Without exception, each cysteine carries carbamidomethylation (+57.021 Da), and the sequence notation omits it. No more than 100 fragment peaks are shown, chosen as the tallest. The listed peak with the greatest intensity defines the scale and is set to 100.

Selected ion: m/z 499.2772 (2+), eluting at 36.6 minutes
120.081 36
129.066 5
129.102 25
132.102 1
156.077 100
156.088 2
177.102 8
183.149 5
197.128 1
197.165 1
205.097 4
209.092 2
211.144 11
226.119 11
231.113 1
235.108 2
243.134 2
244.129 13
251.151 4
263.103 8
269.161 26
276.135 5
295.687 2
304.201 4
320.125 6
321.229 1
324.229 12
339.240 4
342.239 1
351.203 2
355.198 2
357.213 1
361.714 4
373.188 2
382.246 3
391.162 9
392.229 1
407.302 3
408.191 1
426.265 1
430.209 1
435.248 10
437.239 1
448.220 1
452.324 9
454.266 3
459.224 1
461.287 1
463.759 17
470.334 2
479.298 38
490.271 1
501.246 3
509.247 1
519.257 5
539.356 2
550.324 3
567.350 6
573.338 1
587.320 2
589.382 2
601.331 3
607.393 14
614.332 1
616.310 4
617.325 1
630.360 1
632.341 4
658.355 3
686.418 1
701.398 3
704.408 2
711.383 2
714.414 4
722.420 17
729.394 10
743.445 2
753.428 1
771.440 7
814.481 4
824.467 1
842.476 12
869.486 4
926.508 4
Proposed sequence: AGFDKPILH
ID confidence: 99%
Modifications: none
Calculated mass: 996.5393 Da
Error: +0.6 ppm
Share of listed intensity explained: 79%
Backbone bonds with an ion: 8 of 8
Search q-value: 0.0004
Source protein: Peroxisomal multifunctional enzyme type 2 (HSD17B4, P51659)
Position in protein: 524-532
Measured neutral mass: 996.540 Da
Residues whose order the peaks leave open: none
Assignments: [(120.081, "immonium F"), (129.066, "b2"), (156.077, "y1"), (177.102, "internal GF-CO"), (183.149, "internal PI-CO"), (205.097, "internal GF"), (211.144, "internal PI"), (235.108, "internal FD-CO"), (244.129, "internal DK"), (251.151, "y2-H2O"), (263.103, "internal FD"), (269.161, "y2"), (276.135, "b3"), (295.687, "y5-NH3++"), (304.201, "y5++"), (320.125, "internal GFD"), (324.229, "internal PIL"), (339.240, "internal KPI"), (361.714, "y6++"), (382.246, "y3"), (391.162, "b4"), (435.248, "y7++"), (448.220, "internal GFDK"), (452.324, "internal KPIL"), (454.266, "internal DKPI"), (461.287, "y4-H2O"), (463.759, "y8++"), (479.298, "y4"), (490.271, "parent-H2O++"), (501.246, "b5-H2O"), (519.257, "b5"), (607.393, "y5"), (616.310, "b6"), (701.398, "a7"), (704.408, "y6-H2O"), (711.383, "b7-H2O"), (722.420, "y6"), (729.394, "b7"), (814.481, "a8"), (824.467, "b8-H2O"), (842.476, "b8"), (869.486, "y7"), (926.508, "y8")]

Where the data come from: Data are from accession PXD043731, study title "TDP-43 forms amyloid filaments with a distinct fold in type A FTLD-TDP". Species of origin: Homo sapiens. Sarkosyl-insoluble, pronase-treated TDP-43 filaments dissolved in HFIP, reduced, alkylated, chymotrypsin-digested, STAGE-tip fractionated; nanoLC C18 (HSS T3) on Orbitrap Eclipse, DDA HCD MS2. Enzymatic digestion was performed using chymotrypsin. The peptide ions were fragmented by HCD; the mass spectrometer was Orbitrap Eclipse.